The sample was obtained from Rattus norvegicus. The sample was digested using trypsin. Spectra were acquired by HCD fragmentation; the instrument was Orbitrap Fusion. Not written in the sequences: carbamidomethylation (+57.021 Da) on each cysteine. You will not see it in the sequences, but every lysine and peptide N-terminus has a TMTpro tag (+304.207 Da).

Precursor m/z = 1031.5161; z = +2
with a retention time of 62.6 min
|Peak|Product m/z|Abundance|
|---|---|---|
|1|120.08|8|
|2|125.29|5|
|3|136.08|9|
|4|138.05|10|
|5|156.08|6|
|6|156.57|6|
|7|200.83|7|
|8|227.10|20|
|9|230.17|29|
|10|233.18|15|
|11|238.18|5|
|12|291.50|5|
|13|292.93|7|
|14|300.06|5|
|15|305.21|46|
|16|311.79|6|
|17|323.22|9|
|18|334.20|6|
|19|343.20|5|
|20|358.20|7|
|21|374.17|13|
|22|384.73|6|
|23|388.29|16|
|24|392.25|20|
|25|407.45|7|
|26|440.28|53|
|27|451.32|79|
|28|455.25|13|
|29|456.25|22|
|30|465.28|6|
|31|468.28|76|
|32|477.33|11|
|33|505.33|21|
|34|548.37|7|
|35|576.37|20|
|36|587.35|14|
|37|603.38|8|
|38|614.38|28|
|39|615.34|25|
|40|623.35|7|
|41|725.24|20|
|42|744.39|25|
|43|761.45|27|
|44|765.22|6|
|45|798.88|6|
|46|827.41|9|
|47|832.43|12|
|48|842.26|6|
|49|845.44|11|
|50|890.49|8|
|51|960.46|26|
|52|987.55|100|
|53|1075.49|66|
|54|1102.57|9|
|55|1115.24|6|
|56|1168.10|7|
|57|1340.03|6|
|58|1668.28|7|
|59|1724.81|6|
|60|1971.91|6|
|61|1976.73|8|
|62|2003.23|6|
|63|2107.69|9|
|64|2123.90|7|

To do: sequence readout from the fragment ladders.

The 2+ precursor ion, m/z 1031.5161, has neutral mass 2061.018 Da.

y ions, from the C-terminus, starting at water plus a proton (19.018):
y1 451.32: +432.30 = K(+304.21)
y2 614.38: +163.06 = Y
y3 761.45: +147.07 = F
y4 890.49: +129.04 = E
y5 987.55: +97.06 = P
y6 1102.57: +115.02 = D
Beyond the last y ion, up to the whole peptide (MH+): 959.45 = a stretch of undetermined residues

The b-ion series, read from the N-terminus, with a start of 1.007 (one proton):
b1 468.28: +467.27 = Y with the terminal +304.21
b2 615.34: +147.06 = F
b3 744.39: +129.05 = E
b4 845.44: +101.05 = T
b5 960.46: +115.02 = D
b6 1075.49: +115.03 = D

The matching peptide is YFETDDPEFYK; 2061.023 Da is its calculated mass.

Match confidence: 0.99
Fragment ions: y5 at 987.55, y1 at 451.32, b1 at 468.28, b6 at 1075.49, a1 at 440.28, tag ion at 305.21, y2 at 614.38, y3 at 761.45, b5 at 960.46, b3 at 744.39, b2 at 615.34, internal-PE at 227.10, a2 at 587.35, internal-PEF at 374.17, b4 at 845.44, Imm-Y at 136.08, y6 at 1102.57, Imm-F at 120.08, y4 at 890.49